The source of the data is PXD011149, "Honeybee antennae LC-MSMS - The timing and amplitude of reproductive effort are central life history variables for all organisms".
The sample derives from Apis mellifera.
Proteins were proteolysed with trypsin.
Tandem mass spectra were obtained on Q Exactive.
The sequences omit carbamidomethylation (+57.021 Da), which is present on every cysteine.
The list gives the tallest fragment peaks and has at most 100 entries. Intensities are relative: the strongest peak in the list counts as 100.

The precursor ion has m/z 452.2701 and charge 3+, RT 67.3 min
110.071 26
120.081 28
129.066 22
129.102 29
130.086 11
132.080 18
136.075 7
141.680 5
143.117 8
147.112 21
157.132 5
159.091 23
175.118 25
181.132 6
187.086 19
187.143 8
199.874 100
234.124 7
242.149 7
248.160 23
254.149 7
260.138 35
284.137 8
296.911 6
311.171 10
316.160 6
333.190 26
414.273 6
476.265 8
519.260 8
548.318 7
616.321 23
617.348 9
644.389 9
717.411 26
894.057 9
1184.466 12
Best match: AGLSIPVGIALDTK
Chance of being right: 90%
Mods: none; Chemical formula: C61H107N15O19; Calculated mass: 1353.7868 Da; Intensity explained: 28%; Bond coverage: 6 of 13; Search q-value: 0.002; Protein: Pyruvate kinase (LOC552007, A0A7M7LRZ9); Location: 145-158; Protein's organism: Apis mellifera; Order not fixed by the main ion series: A1-G2, S4-V7, G8-A10, L11-D12
Assigned peaks: b_2 129.07, y_1-H2O 129.10, y_1-NH3 130.09, y_1 147.11, b_3 242.15, y_2 248.16, int(PVG) 254.15, b_4-H2O 311.17, y_4 476.27, y_11-H2O^2 548.32, y_7 717.41